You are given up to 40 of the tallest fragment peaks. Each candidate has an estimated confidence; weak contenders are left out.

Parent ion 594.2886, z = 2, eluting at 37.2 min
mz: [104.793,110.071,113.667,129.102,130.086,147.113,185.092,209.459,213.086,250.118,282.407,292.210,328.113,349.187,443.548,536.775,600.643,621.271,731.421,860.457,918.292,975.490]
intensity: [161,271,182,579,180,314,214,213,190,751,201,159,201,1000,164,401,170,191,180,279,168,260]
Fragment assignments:
147.113,y1 +K
731.421,y5
860.457,y6 +E
975.490,y7 +D
536.775,y8++ +P
213.086,b2 +DP
328.113,b3 +D
129.102,y1-H2O
130.086,y1-NH3
185.092,a2
Interpretation: DPDEWRLEK
Chance of being right: 99%
Modified residues: none; Precursor mass error: +0.7 ppm; Share of listed intensity explained: 44%; Backbone bonds with an ion: 5 of 8; From protein: Vesicle transport protein USE1 (USE1, Q9NZ43); Protein positions: 26-34; Species: Homo sapiens; Precursor neutral mass: 1186.563 Da; Order not fixed by the main ion series: W5-E8

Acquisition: The analysed material came from Homo sapiens. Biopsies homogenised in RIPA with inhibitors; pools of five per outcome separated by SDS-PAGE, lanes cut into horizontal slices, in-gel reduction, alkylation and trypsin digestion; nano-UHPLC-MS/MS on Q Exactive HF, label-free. Sample details: run type: fraction series; material: kidney cortex biopsy, pooled; fraction: gel slice 18. The proteins had been digested by trypsin. Data acquired on Q Exactive HF.